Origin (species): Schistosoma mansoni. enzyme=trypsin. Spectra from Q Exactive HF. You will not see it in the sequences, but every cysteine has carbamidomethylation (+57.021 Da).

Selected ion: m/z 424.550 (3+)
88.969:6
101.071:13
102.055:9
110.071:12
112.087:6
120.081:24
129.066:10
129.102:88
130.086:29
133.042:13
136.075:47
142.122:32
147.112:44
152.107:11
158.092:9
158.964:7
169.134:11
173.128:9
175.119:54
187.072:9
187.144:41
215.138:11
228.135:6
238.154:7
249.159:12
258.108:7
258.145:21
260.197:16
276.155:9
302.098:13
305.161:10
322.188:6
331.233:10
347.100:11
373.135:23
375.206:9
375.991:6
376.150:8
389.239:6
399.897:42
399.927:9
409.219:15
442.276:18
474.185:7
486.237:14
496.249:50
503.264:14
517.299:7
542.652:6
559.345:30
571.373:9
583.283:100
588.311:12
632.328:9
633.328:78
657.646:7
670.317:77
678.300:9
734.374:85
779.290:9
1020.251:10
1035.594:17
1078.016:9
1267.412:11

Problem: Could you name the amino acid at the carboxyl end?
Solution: Arginine, R.

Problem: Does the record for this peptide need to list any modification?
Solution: Yes. Modification(s): oxidation on M1.

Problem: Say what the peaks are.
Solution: 175.119 -> y_1, 322.188 -> y_2, 409.219 -> y_3, 496.249 -> y_4, 583.283 -> y_5, 670.317 -> y_6, 375.206 -> b_3, 503.264 -> b_4, 158.092 -> y_1-NH3, 305.161 -> y_2-NH3, 486.237 -> b_4-NH3, 101.071 -> imm(Q), 112.087 -> imm(R-NH3), 120.081 -> imm(F)

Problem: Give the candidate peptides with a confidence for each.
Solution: M(+15.99)KVQVSSSSFR 98%

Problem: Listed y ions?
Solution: y1, y2, y3, y4, y5 and y6.

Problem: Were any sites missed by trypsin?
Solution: Missed cleavage count: 1; located after K2.

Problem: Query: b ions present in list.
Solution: b3 and b4.

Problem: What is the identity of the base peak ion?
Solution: Peak m/z 583.283 -> y_5: the last 5 residues (SSSFR), charge 1+.